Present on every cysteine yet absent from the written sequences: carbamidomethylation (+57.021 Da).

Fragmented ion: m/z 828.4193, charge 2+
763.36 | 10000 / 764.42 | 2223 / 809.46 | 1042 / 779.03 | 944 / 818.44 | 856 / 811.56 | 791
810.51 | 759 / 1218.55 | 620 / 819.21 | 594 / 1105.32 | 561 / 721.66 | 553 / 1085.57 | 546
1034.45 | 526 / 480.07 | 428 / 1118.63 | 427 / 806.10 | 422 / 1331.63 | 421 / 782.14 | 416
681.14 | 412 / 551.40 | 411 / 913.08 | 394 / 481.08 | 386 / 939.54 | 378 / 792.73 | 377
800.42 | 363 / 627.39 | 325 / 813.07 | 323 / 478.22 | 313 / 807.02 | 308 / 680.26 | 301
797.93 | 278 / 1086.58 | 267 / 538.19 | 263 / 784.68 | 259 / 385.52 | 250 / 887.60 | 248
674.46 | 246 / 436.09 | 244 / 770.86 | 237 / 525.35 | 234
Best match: VPQILASEDCEGPLK
Confidence: 0.90
Formula: C71H118N18O25S
Theoretical neutral mass: 1654.8236 Da
Explained intensity: 17%
Precursor neutral mass: 1654.824 Da
Order not fixed by the main ion series: P2-Q3, S7-E8, D9-K15
Assignments:
- 779.03: y14(2+)
- 818.44: y7
- 1218.55: y11
- 1085.57: a10
- 1034.45: y9
- 1331.63: y12
- 551.40: b5
- 800.42: y7-H2O
- 525.35: y5-H2O

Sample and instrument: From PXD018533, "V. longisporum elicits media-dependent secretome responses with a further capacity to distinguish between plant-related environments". Sampled organism(s): Verticillium longisporum. Recorded for this sample: strain: Vl43; material: culture supernatant (exoproteome); medium: simulated xylem medium; time: 4 days in test medium after 4 days pre-culture. Proteolytic enzyme: trypsin. Instrument: LTQ Orbitrap Velos, CID. Fragment m/z values are accurate only to about 0.5.